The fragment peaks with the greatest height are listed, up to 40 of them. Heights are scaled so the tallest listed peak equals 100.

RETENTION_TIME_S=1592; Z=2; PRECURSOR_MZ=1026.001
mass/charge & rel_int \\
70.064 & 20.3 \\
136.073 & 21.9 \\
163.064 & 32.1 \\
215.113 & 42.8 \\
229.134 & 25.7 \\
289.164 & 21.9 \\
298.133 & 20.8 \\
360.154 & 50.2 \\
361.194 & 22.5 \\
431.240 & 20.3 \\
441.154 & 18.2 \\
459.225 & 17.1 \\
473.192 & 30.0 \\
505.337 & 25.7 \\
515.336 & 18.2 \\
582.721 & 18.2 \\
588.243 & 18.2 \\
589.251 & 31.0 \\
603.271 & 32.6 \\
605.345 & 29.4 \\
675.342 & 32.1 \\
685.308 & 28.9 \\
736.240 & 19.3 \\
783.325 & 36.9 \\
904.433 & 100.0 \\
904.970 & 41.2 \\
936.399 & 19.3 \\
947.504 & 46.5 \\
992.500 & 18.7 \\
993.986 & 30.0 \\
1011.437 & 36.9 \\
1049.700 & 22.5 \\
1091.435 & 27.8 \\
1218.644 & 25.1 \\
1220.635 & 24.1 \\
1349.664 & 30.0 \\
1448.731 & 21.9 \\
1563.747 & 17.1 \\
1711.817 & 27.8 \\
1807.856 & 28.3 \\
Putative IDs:
1) DKPFDVEDLNTFDILNR (secure)
Molecular formula: C91H139N23O31
Share of listed intensity explained: 40%
Cleavages seen: 8 of 16
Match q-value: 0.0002
Source protein: MICOS complex subunit MIC60 (408548, A0A7M7LQI1)
Position in protein: 667-683
Species: Apis mellifera
Observed mass: 2049.987 Da
Termini: one end was not made by the enzyme
Residues whose order the peaks leave open: D1-K2, P3-F4, D8-L9, N10-D13, N16-R17
Explained peaks: y2 +NR = 289.164, y4 +IL = 515.336, y8 = 992.500, y10 +DL = 1220.635, y11 +E = 1349.664, y11++ = 675.342, y12 +V = 1448.731, y13 +D = 1563.747, y15 +PF = 1807.856, y15++ = 904.433, b5 = 603.271, b6-NH3 = 685.308, int(PFD) = 360.154, int(PFDV) = 459.225, imm. P = 70.064

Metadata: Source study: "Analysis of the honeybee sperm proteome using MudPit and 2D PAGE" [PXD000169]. Organism(s): Apis mellifera. The peptides come from proteins digested with trypsin.